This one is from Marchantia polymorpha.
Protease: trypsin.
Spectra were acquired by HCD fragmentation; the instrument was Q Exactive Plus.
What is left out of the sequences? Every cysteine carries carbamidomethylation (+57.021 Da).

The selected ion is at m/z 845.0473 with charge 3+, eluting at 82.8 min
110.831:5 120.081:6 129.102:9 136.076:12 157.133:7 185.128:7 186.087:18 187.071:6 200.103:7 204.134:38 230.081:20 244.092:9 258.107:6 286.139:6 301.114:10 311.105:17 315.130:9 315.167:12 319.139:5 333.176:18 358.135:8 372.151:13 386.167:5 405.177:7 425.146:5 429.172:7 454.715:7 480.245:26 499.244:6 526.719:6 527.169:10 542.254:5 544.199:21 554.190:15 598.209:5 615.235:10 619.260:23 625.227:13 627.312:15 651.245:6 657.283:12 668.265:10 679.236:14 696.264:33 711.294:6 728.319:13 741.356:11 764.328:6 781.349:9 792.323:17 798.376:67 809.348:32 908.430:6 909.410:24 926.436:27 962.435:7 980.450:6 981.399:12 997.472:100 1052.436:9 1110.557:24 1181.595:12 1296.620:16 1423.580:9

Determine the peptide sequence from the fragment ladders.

The precursor sits at m/z 845.0473 with charge 3+, so the neutral mass is 2532.120 Da.

Beginning at water plus a proton (19.018), read the y ions from the C-terminus:
y2 204.134: +185.116 = a gap consistent with G + K
y3 333.176: +129.042 = E
y4 480.245: +147.069 = F
y5 627.312: +147.067 = F
y6 741.356: +114.044 = N
y7 798.376: +57.020 = G
y8 926.436: +128.060 = Q
y9 997.472: +71.036 = A
y10 1110.557: +113.085 = L/I
y11 1181.595: +71.038 = A
y12 1296.620: +115.025 = D
Remaining mass between the last y ion and MH+: 1236.51 = a stretch that the mass alone does not identify

From the N-terminus, the b series, with one proton (1.007) as its origin:
b2 311.105: +310.098 = a gap consistent with M(+15.99) + Y
b3 425.146: +114.041 = N
b4 554.190: +129.044 = E
b5 625.227: +71.037 = A
b6 696.264: +71.037 = A
b7 809.348: +113.084 = L/I
b9 981.399: +172.051 = a gap consistent with D + G
b10 1052.436: +71.037 = A
b? 1423.580: +371.144 = a stretch that the mass alone does not identify

Joining the ladders at b 1052.436 and y 1296.620: 185.08 = a gap consistent with A + N, or G + Q

The steps fix (310.098 Da)NEAAL(172.051 Da)A(185.08 Da)DALAQGNFFE(185.116 Da), where a mass stands for residues that they leave open. Read L as L or I.

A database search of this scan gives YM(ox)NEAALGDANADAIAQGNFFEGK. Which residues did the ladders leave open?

The gap of 310.098 is YM(ox), calculated 310.099.
The gap of 172.051 is GD, calculated 172.048.
The gap of 185.08 is NA, calculated 185.080.
The gap of 185.116 is GK, calculated 185.116.
Calculated mass 2532.123 Da; observed 2532.120 Da.

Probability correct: 99%
Identified fragments: y2+ = 204.134, y3+ = 333.176, y4+ = 480.245, y5+ = 627.312, y6+ = 741.356, y7+ = 798.376, y8+ = 926.436, y9+ = 997.472, y9++ = 499.244, y10+ = 1110.557, y11+ = 1181.595, y12+ = 1296.620, b2+ = 311.105, b3+ = 425.146, b4+ = 554.190, b5+ = 625.227, b6+ = 696.264, b7+ = 809.348, b9+ = 981.399, b10+ = 1052.436, b14+ = 1423.580, y1-H2O+ = 129.102, y3-H2O+ = 315.167, y7-NH3+ = 781.349, y8-H2O+ = 908.430, y8-NH3+ = 909.410, y8-H2O++ = 454.715, y9-NH3+ = 980.450, b6-NH3+ = 679.236, b7-NH3+ = 792.323, a6+ = 668.265, internal AL-CO = 157.133, internal AL = 185.128, internal AN = 186.087, internal DA = 187.071, internal AQ = 200.103, internal NE = 244.092, internal ADA = 258.107, internal LGD = 286.139, internal DAN = 301.114, internal NEA = 315.130, internal GNF = 319.139, internal GDAN = 358.135, internal DANA = 372.151, internal NEAA = 386.167, imm. F = 120.081, imm. Y = 136.076